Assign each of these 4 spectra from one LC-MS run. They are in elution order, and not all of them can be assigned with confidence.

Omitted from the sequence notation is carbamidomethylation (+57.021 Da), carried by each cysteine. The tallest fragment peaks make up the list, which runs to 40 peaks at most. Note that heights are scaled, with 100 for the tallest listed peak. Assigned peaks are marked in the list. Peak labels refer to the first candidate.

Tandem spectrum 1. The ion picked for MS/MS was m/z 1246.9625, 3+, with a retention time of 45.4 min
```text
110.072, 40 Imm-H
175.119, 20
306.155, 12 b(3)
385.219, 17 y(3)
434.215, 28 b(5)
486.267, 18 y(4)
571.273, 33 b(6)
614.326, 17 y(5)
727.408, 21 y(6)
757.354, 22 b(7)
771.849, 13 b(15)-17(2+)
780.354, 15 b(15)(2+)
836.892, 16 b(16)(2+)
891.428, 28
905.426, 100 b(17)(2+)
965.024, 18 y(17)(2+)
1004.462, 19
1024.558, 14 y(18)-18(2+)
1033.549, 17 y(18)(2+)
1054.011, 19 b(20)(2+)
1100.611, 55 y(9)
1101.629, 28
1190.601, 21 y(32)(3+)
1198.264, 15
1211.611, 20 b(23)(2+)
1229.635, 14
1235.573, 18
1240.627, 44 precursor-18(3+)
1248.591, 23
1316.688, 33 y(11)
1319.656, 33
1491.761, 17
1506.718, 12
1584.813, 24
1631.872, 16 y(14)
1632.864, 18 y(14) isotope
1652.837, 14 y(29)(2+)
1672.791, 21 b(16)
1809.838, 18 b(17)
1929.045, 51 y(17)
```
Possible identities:
* PAHGAHWTENSLGNSLHPTVTTISEPYIIQTHTK isolated at M+1 - good
Matched intensity: 74%
Cleavages seen: 15 of 33
Precursor neutral mass: 3737.866 Da (M+1 peak)

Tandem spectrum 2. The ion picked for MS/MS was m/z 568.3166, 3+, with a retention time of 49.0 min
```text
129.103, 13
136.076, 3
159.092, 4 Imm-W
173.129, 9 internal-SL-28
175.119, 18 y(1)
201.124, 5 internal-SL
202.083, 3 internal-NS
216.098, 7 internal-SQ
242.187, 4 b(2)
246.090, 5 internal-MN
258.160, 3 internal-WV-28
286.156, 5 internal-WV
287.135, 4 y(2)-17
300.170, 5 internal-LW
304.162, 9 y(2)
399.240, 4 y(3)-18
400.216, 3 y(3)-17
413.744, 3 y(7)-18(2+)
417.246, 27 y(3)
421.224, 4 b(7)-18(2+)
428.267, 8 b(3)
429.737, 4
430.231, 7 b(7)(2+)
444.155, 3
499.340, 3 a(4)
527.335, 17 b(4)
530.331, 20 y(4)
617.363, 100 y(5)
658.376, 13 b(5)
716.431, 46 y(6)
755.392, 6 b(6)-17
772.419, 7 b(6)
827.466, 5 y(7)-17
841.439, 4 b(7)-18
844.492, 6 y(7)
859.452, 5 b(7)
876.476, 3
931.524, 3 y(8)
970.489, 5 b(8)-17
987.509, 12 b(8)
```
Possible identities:
* KLWVMNSQVSLIER - firm
Matched intensity: 94%
Cleavages seen: 12 of 13
Precursor neutral mass: 1701.928 Da

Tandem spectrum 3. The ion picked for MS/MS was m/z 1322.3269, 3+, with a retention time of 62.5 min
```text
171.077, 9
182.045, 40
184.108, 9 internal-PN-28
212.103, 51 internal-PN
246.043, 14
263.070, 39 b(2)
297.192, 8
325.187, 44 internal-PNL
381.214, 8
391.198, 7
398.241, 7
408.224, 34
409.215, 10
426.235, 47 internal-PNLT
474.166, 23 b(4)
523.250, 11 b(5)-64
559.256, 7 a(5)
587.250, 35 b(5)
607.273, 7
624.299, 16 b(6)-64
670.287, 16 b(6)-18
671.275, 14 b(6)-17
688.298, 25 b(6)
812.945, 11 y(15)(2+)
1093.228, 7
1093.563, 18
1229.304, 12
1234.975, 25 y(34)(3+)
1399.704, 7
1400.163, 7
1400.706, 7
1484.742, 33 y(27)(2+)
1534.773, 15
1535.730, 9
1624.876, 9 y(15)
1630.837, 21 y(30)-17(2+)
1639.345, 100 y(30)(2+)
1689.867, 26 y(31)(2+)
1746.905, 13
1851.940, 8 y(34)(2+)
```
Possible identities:
* DM[Oxidation]PNLTPLVGLEELEMSGNHFPEIRPGSFHGLSSLK - tentative
Precursor neutral mass: 3963.959 Da

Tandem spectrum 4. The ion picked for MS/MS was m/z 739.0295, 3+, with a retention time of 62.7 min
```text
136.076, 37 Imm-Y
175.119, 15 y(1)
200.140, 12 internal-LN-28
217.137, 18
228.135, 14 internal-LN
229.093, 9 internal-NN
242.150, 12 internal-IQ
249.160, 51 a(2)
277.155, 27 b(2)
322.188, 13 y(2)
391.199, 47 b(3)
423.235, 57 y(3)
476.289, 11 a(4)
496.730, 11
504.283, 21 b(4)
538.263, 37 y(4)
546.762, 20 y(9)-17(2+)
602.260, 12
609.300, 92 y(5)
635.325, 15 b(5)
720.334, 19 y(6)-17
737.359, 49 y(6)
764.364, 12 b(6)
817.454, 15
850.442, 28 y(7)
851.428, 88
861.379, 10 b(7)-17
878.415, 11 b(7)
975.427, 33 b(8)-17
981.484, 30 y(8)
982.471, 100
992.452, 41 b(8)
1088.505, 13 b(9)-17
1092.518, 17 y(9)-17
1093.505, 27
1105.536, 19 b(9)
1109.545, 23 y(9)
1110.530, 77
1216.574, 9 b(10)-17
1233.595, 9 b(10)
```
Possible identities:
* YLNLMENNIQMIQADTFR isolated at M+1 - good
Matched intensity: 70%
Cleavages seen: 16 of 17
Precursor neutral mass: 2214.067 Da (M+1 peak)

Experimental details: Taxonomy: Homo sapiens. The proteins had been digested by trypsin. Peptide fragmentation: HCD.